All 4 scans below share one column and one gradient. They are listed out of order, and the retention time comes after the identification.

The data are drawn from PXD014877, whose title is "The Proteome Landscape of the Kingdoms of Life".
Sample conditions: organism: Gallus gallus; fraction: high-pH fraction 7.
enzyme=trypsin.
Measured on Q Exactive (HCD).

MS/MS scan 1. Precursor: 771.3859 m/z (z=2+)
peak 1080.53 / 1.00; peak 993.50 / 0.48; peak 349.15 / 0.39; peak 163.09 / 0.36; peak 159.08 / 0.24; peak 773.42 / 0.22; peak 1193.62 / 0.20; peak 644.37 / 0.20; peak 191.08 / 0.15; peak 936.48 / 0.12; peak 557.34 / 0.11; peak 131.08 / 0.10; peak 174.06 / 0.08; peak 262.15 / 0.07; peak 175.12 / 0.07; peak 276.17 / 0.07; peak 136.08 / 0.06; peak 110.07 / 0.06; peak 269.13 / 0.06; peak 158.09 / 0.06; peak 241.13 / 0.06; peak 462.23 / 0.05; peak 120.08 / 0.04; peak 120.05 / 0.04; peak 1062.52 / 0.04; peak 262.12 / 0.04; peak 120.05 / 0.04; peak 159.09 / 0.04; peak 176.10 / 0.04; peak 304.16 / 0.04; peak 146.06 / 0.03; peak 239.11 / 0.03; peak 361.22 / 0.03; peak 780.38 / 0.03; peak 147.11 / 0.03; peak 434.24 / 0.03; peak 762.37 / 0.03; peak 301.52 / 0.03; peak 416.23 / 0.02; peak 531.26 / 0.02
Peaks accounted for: y1 +R (175.12); y2 +S (262.15); y3 +V (361.22); y5 +PV (557.34); y6 +S (644.37); y7 +E (773.42); y8 +Y (936.48); y9 +G (993.50); y10 +S (1080.53); y11 +L (1193.62); b2 +SA (159.08); b3 +W(kyn) (349.15); b4 +L (462.23); y1-NH3 (158.09); y10-H2O (1062.52); b5-H2O (531.26); a2 (131.08); a4 (434.24); AW(kyn) internal (262.12); W(kyn)L-CO internal (276.17); W(kyn)L internal (304.16); Y immonium (136.08); W immonium (159.09)
Candidate: SAW(kyn)LSGYESPVVSR
How sure: highly likely, 90%
Lower-ranked matches: -
tR = 109.5 min

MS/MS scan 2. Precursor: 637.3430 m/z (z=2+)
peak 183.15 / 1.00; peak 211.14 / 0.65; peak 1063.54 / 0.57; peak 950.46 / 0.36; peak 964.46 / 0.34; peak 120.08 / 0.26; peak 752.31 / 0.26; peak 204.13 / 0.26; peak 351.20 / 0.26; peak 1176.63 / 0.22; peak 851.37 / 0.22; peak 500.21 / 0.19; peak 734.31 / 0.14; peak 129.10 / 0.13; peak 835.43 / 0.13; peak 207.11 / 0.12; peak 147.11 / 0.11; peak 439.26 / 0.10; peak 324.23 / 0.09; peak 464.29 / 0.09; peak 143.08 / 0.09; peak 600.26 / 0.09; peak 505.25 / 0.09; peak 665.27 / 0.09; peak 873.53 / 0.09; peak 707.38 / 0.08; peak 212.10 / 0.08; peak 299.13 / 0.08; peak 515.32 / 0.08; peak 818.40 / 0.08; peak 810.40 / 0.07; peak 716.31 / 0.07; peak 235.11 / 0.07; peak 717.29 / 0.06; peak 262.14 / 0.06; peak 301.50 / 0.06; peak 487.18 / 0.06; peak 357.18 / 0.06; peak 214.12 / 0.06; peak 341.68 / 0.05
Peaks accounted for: y1 +K (147.11); y2 +G (204.13); y3 +F (351.20); y4 +L (464.29); y6 +NE (707.38); y7 +Q (835.43); y8 +D (950.46); y9 +L (1063.54); y10 +L (1176.63); b2 +PL (211.14); b3 +L (324.23); b4 +D (439.26); b7 +QNE (810.40); y1-H2O (129.10); a2 (183.15); LDQ internal (357.18); DQNE internal (487.18); F immonium (120.08)
Candidate: PLLDQNELFGK
How sure: almost certain, 99%
Lower-ranked matches: -
tR = 128.4 min

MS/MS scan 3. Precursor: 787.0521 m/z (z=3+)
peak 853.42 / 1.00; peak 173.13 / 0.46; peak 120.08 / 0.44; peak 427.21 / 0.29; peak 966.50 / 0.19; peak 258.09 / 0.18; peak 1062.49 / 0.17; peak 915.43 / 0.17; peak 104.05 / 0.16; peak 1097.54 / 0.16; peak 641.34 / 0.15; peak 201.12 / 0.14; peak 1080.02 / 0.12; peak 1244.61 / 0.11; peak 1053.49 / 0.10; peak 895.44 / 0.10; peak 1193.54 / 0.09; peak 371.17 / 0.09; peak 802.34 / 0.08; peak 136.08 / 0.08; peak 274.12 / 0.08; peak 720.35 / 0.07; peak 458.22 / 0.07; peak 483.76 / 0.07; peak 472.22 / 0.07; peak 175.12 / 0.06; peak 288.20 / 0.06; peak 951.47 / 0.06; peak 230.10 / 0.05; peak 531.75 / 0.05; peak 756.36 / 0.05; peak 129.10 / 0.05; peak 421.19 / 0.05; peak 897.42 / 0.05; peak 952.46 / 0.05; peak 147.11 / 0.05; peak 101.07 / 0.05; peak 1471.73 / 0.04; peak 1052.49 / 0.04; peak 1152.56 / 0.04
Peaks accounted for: y1 +R (175.12); y2 +L (288.20); y5 +SHE (641.34); y6 +D (756.36); y7 +P (853.42); y7++ (427.21); y8 +L (966.50); y8++ (483.76); y9 +M (1097.54); y10 +F (1244.61); y13 +GGL (1471.73); y17++ (951.47); y19++ +PC(cam) (1080.02); y19+++ (720.35); b2 +TV (201.12); a2 (173.13); PC(cam)-CO internal (230.10); PC(cam) internal (258.09); C(cam)L internal (274.12); PC(cam)L internal (371.17); PC(cam)LT internal (472.22); M immonium (104.05); F immonium (120.08)
Candidate: TVPC(cam)LTSEGGLFMLPDSHELR
How sure: almost certain, 99%
Lower-ranked matches: -
tR = 172.5 min

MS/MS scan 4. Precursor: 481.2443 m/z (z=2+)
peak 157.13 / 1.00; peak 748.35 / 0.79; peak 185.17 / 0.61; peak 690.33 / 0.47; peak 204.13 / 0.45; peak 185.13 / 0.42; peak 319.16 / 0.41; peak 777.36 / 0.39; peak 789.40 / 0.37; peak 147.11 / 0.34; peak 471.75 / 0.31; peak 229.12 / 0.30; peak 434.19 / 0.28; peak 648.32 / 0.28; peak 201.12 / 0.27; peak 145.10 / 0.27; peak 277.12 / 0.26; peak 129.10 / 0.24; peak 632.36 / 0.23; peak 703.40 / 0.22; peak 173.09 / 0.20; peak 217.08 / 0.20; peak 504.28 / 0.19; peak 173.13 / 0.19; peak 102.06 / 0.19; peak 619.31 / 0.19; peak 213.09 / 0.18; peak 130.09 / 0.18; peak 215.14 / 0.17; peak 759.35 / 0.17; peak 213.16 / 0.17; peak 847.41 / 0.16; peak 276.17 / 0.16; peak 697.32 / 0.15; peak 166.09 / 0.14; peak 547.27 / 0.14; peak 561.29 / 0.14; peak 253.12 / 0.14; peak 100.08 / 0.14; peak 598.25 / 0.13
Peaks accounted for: y1 +K (147.11); y2 +G (204.13); y5 +EDL (561.29); y6 +E (690.33); y7 +V (789.40); b2 +AT (173.09); y1-H2O (129.10); y1-NH3 (130.09); a2 (145.10); E immonium (102.06)
Candidate: ATVEEDLGK
How sure: almost certain, 98%
Lower-ranked matches: -
tR = 47.4 min